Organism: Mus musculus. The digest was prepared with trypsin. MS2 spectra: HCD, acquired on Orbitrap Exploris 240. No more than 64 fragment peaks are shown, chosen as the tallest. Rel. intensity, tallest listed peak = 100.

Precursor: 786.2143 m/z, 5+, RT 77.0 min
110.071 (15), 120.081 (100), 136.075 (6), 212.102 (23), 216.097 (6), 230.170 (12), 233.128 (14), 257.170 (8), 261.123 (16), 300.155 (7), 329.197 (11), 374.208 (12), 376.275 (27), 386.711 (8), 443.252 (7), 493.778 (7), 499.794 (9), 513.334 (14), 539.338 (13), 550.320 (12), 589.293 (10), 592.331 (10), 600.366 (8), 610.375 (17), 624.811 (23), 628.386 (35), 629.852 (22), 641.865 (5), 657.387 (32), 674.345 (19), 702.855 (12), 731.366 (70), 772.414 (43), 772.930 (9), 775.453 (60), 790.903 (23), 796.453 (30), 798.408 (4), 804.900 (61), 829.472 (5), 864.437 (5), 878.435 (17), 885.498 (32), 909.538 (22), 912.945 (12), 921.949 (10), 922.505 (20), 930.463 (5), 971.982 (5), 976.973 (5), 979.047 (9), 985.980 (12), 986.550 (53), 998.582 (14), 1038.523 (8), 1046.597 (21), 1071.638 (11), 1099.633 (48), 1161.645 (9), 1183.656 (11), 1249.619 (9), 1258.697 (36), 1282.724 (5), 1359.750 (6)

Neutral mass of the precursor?
The expression (m/z − 1.00728) × 5 evaluates to 3926.035 Da.

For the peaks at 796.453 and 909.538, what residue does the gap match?
Peak-to-peak difference 113.085; matches leucine or isoleucine (L/I), residue mass 113.084.

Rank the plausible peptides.
[+229.1629]-YRQENQEAVGGFFSQIGELYVVHHLWAYK[+229.1629] (confidence 0.99)

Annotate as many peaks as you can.
120.081 is Imm-F, 731.366 is b11²⁺, 804.900 is b12²⁺, 796.453 is y4, 376.275 is y1, 624.811 is b8²⁺, 909.538 is y5, 1046.597 is y6, 922.505 is y13²⁺, 674.345 is b9²⁺, 610.375 is y3, 878.435 is b13²⁺, 110.071 is Imm-H, 539.338 is y2, 985.980 is b15²⁺, 230.170 is tag ion, 702.855 is b10²⁺, 912.945 is b14-H2O²⁺, 1183.656 is y7, 592.331 is y7²⁺, 589.293 is b7²⁺, 921.949 is b14²⁺, 772.930 is y10²⁺, 979.047 is y14²⁺, 300.155 is internal EAV, 216.097 is internal SQ, 136.075 is Imm-Y, 1282.724 is y8, 829.472 is y11²⁺, 976.973 is b15-H2O²⁺, 641.865 is y8²⁺
Apparently also in the isolation window: [+229.1629]-LGLDFPNLPYLIDGSHK[+229.1629], 3+, precursor 786.45. Ions: 513.334 is y2, 600.366 is y3, 628.386 is b4, 657.387 is y4, 772.414 is y5, 775.453 is b5, 885.498 is y6, 986.550 is b7, 998.582 is y7, 1099.633 is b8, 1161.645 is y8, 1258.697 is y9, 1359.750 is b10